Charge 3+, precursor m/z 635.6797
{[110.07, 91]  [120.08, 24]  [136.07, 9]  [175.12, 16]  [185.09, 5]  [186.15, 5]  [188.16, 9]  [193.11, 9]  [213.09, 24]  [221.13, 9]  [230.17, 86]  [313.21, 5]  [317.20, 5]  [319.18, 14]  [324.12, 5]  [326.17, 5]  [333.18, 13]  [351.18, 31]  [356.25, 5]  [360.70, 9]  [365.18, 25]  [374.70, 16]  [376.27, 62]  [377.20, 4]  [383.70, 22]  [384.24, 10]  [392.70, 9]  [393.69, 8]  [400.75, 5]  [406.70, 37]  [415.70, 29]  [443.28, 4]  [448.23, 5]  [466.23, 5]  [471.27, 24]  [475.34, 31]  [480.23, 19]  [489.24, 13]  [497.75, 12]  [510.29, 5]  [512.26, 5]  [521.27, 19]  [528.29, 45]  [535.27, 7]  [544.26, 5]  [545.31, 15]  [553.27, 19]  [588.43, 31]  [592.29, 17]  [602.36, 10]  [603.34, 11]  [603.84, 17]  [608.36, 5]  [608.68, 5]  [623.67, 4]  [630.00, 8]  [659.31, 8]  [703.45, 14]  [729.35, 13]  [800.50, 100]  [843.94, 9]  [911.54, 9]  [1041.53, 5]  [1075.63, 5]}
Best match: [+229.1629]-M[+15.9949]ASGHTFQPDLVK[+229.1629] (confidence 99%)
Formula: C79[13C]8H139N19[15N]2O24S
Error: -3.1 ppm
Bond coverage: 11 of 12
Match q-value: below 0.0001
Residues whose order the peaks leave open: A2-S3
Fragment matches: 800.50 (y5), 110.07 (H immonium), 230.17 (cleaved tag), 376.27 (y1), 528.29 (b4-CH4SO), 406.70 (b6-H2O++), 588.43 (y3), 475.34 (y2), 415.70 (b6++), 365.18 (b5++), 213.09 (internal PD), 120.08 (F immonium), 471.27 (b3-CH4SO), 480.23 (b7-H2O++), 553.27 (b8++), 592.29 (b4), 703.45 (y4), 489.24 (b7++), 729.35 (b5), 384.24 (b2-CH4SO), 911.54 (y6-NH3), 659.31 (b10++), 630.00 (precursor-NH3+++), 535.27 (b3), 185.09 (internal PD-CO), 326.17 (internal PDL), 544.26 (b8-H2O++), 1041.53 (b8-CH4SO), 1075.63 (y7), 400.75 (y5++), 377.20 (b1)

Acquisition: Species in the dataset: Mus musculus and Rattus norvegicus. Digestion was done with trypsin. The mass spectrometer used for acquisition was Q Exactive HF.